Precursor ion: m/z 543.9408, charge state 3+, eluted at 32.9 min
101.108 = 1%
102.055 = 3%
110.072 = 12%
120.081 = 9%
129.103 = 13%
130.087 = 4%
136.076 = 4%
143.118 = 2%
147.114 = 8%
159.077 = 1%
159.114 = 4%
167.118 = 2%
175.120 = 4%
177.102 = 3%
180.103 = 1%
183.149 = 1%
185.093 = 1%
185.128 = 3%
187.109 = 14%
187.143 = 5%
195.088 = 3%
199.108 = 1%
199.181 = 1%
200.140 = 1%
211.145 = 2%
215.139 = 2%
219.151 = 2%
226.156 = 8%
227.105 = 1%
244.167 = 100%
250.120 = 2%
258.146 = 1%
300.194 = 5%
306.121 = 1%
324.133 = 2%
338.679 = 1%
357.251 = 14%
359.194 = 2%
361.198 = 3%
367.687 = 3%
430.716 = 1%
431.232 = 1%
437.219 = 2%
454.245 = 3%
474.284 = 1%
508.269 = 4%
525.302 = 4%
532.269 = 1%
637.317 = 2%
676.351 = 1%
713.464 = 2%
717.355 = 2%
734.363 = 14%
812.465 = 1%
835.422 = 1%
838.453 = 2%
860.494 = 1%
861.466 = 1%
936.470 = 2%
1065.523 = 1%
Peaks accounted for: 175.12 y1+ +R; 361.20 y2+ +W; 508.27 y3+ +F; 637.32 y4+ +E; 734.36 y5+ +P; 367.69 y5++; 835.42 y6+ +T; 936.47 y7+ +T; 1065.52 y8+ +E; 195.09 b2+ +HG; 324.13 b3+ +E; 437.22 b4+ +L; 717.36 y5-NH3+; 306.12 b3-H2O+; 676.35 b6-H2O+; 338.68 b6-H2O++; 359.19 int(KET); 101.11 immonium K; 102.06 immonium E; 110.07 immonium H; 120.08 immonium F
ID: HGELKETTPEFWR (prob. 99%)
Modified residues: none
Formula: C74H108N20O22
Precursor mass error: +3.6 ppm
Explained intensity: 25%
Bonds covered: 11 of 12
Order not fixed by the main ion series: H1-G2

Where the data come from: Material from Saccharomyces cerevisiae was analysed. The peptides result from digestion with trypsin. Fragmentation by HCD.